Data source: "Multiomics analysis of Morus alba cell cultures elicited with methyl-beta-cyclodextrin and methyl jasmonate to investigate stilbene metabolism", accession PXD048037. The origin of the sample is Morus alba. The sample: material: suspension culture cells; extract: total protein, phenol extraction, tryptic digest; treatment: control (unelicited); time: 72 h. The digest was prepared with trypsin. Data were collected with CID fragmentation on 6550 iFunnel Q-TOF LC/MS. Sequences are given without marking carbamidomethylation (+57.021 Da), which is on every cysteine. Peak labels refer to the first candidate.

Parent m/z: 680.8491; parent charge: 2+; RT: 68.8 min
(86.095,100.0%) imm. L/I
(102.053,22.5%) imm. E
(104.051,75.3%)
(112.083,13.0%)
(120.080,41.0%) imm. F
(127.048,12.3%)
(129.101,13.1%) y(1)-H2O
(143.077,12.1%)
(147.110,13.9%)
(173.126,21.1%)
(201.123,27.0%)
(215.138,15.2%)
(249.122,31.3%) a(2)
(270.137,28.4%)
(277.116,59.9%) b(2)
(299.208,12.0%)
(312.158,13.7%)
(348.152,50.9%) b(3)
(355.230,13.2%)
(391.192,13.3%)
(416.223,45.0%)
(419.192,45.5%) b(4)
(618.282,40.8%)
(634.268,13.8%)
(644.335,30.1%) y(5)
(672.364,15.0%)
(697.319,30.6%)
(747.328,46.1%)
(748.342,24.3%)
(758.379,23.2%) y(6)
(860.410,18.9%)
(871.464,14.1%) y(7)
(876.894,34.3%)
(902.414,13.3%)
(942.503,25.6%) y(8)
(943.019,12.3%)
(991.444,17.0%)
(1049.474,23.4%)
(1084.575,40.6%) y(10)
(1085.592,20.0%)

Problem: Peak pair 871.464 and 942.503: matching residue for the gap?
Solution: Here the gap is 71.039, a match for alanine (A) with its residue mass of 71.037.

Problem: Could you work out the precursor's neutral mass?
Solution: The neutral mass is 1359.684 Da, from (m/z − 1.00728) × 2.

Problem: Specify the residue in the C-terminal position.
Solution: It is lysine (K).

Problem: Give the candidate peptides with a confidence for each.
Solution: FEAAALNPVDWK
Confidence: 99%